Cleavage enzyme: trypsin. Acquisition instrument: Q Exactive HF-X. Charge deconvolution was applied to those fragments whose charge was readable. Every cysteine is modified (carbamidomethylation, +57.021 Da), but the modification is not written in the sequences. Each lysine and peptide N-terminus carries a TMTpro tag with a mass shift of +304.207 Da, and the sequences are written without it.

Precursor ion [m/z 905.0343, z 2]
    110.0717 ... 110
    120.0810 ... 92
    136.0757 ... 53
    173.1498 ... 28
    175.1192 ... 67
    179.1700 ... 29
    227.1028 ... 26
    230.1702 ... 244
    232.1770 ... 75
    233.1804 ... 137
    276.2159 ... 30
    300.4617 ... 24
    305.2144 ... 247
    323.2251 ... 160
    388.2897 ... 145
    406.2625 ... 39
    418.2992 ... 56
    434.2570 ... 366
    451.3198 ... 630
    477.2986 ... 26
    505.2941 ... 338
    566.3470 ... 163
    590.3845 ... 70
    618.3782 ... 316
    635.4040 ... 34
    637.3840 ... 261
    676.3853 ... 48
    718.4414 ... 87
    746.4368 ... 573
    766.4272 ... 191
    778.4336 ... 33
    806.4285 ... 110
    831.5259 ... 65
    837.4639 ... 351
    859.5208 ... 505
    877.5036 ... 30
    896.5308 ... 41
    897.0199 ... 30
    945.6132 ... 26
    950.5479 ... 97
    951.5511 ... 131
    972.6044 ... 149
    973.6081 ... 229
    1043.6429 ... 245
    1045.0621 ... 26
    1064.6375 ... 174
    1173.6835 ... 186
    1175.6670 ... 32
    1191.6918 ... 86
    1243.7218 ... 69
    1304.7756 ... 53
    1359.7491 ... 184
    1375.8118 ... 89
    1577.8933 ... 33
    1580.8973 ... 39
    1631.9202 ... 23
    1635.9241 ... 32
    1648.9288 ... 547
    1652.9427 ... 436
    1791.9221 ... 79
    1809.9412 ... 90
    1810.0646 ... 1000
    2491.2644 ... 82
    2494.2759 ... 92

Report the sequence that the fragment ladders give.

The precursor is at m/z 905.0343, its charge is 2+, and its neutral mass is 1808.054 Da.

Reading the y ions from the C-terminus, with water plus a proton (19.018) as the start:
y1 451.3198: +432.3020 = K(+304.21)
y2 566.3470: +115.0272 = D
y3 637.3840: +71.0370 = A
y4 766.4272: +129.0432 = E
y5 837.4639: +71.0367 = A
y6 950.5479: +113.0840 = L/I
y8 1191.6918: +241.1439 = perhaps L/I + Q (order unknown)
y9 1304.7756: +113.0838 = L/I
y10 1375.8118: +71.0362 = A
Delta mass, final y ion to intact peptide (MH+): 433.25 = E with the terminal +304.21

b ladder, read from the N-terminal end, beginning with a proton (1.007):
b1 434.2570: +433.2497 = E with the terminal +304.21
b2 505.2941: +71.0371 = A
b3 618.3782: +113.0841 = L/I
b4 746.4368: +128.0586 = Q
b5 859.5208: +113.0840 = L/I
b6 972.6044: +113.0836 = L/I
b7 1043.6429: +71.0385 = A
b9 1243.7218: +200.0789 = perhaps A + E (order unknown)
Last b -> MH+ - H2O (whole peptide): 547.33 = perhaps D + K(+304.21) (order unknown)

Peptide match EALQLLAEADK; calc. mass 1808.054 Da. Telling L from I takes more than these masses.

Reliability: very high, 99%
Explained peaks:
mz,ion
305.2144,whole tag
406.2625,a1
434.2570,b1
451.3198,y1
477.2986,a2
505.2941,b2
566.3470,y2
590.3845,a3
618.3782,b3
637.3840,y3
718.4414,a4
746.4368,b4
766.4272,y4
831.5259,a5
837.4639,y5
859.5208,b5
950.5479,y6
972.6044,b6
1043.6429,b7
1173.6835,y8-H2O
1191.6918,y8
1243.7218,b9
1304.7756,y9
1375.8118,y10